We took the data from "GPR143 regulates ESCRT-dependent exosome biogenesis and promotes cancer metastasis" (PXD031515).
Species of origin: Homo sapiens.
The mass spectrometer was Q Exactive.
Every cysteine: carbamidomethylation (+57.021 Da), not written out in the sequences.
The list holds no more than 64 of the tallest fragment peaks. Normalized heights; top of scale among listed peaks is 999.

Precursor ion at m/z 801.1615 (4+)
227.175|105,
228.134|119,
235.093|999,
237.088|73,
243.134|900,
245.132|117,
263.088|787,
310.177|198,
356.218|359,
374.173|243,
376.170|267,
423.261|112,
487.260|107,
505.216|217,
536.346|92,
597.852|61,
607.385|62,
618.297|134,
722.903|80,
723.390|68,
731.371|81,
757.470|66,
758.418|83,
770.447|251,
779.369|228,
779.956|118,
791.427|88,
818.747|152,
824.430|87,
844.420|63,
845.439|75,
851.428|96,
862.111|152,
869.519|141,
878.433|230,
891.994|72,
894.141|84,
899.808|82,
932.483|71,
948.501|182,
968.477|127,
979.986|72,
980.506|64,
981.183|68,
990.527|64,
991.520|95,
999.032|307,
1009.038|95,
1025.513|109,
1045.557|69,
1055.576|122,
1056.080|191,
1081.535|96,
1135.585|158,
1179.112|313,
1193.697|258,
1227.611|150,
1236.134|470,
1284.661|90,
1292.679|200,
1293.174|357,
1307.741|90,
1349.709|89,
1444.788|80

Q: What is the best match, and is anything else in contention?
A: MMLEIINSCLTNSLHHNPNLVYALLYK (0.99)

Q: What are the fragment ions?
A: a2 at 235.093, int. LE at 243.134, b2 at 263.088, y21 2+ at 1236.134, int. LEI at 356.218, y22 2+ M+1 at 1293.174, y20 2+ at 1179.112, y17 2+ at 999.032, b3 at 376.170, y10 at 1193.697, y6 at 770.447, int. MLE at 374.173, b4 at 505.216, y22 2+ at 1292.679, y2 at 310.177, y18 2+ M+1 at 1056.080, y16 2+ at 948.501, y19 2+ at 1135.585, y22 3+ at 862.111, y21-NH3 2+ at 1227.611, y7 at 869.519, b5 at 618.297, y18 2+ at 1055.576, int. IN at 228.134, int. ML at 245.132, y3 at 423.261, int. MLEI at 487.260, int. II at 227.175, y4 at 536.346, y11 at 1307.741, y13 2+ at 791.427, y21 3+ at 824.430, y23 3+ at 899.808, b6 at 731.371, y12 at 1444.788, y12 2+ at 722.903, b7 at 845.439, b8 at 932.483, y17-NH3 2+ at 990.527, y25 3+ at 980.506, y5 at 607.385

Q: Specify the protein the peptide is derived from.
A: Dymeclin (DYM, Q7RTS9), residues 534 to 560.